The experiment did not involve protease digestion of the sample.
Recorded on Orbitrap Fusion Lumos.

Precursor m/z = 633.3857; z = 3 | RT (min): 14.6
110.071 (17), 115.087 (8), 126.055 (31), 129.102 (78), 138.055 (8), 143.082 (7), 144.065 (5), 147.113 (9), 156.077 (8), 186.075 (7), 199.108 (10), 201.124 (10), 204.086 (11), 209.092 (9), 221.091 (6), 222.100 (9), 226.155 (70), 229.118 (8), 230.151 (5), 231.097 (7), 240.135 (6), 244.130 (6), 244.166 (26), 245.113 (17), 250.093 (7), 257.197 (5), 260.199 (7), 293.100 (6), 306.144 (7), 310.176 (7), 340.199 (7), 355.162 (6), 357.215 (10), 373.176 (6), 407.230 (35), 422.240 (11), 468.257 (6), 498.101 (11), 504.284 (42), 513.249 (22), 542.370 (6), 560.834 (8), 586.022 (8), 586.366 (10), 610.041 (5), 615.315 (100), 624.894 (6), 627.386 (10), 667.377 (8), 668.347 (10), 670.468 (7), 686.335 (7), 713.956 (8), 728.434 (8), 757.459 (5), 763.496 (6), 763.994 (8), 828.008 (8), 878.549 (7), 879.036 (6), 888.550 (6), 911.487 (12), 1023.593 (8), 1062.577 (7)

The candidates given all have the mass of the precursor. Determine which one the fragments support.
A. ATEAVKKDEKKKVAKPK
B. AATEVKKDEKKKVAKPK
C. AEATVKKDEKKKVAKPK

(B)

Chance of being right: 99%
Assignments:
129.10 y1-H2O+
226.16 y2-H2O+
244.17 y2+
422.24 b8++
627.39 precursor-H2O+++
147.11 y1+
115.09 a2+
828.01 b15++
763.99 y13++ M+1
728.43 b7+
713.96 y12++
670.47 y6+
878.55 y15++
143.08 b2+
542.37 y5+
373.18 b4+
355.16 b4-H2O+
244.13 b3+
763.50 y13++